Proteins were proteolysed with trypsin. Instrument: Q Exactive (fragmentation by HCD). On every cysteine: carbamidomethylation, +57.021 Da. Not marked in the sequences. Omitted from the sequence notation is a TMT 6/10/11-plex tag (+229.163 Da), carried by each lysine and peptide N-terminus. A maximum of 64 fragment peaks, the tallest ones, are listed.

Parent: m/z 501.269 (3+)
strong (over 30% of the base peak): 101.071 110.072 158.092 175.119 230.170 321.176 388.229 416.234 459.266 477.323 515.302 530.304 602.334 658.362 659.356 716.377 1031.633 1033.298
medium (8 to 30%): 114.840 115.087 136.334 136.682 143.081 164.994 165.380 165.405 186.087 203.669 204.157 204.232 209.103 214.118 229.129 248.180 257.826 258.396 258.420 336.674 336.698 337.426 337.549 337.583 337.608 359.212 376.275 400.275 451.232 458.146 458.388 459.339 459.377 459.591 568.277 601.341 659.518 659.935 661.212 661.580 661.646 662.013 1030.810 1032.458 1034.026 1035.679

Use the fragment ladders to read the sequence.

At charge 3+, a precursor m/z of 501.269 gives a neutral mass of 1500.785 Da.

y ladder, starting at 19.018 for water plus a proton, read from the C-terminus:
y1 175.119: +156.101 = R
y ion 388.229: +213.110 = perhaps G + R, or N + V (order unknown)
y ion 459.266: +71.037 = A
y ion 530.304: +71.038 = A
y ion 601.341: +71.037 = A
y ion 658.362: +57.021 = G
MH+ minus the last y ion: 843.43 = a stretch that the mass alone does not identify

The b-ion series, read from the N-terminus, with a start of 1.007 (one proton):
b2 400.275: +399.268 = perhaps A + V, or G + L/I, after taking off the terminal +229.16 (order unknown)
b3 515.302: +115.027 = D
b4 602.334: +87.032 = S
b5 659.356: +57.022 = G
b6 716.377: +57.021 = G

b 716.377 plus y 658.362 differs from the neutral mass plus two protons by 128.06 = Q

So far the sequence reads [gap 399.268]DSGGQGAAA[gap 213.110]R, with masses in place of the unread parts.

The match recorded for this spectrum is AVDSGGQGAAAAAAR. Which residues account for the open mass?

(+229.16)-AV accounts for the 399.268 gap (calc. 399.268).
AAA accounts for the 213.110 gap (calc. 213.111).
Total: 1500.785 Da calculated, 1500.785 Da from the precursor.

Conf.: secure
Peak labels:
ion	m/z
y1	175.119
y5	459.266
b3	515.302
y6	530.304
b5	659.356
y8	658.362
whole tag	230.170
y4	388.229
b6	716.377
imm. Q	101.071
y1-NH3	158.092
b4	602.334
y7	601.341
internal-AAA	214.118
b2	400.275
y2-NH3	229.129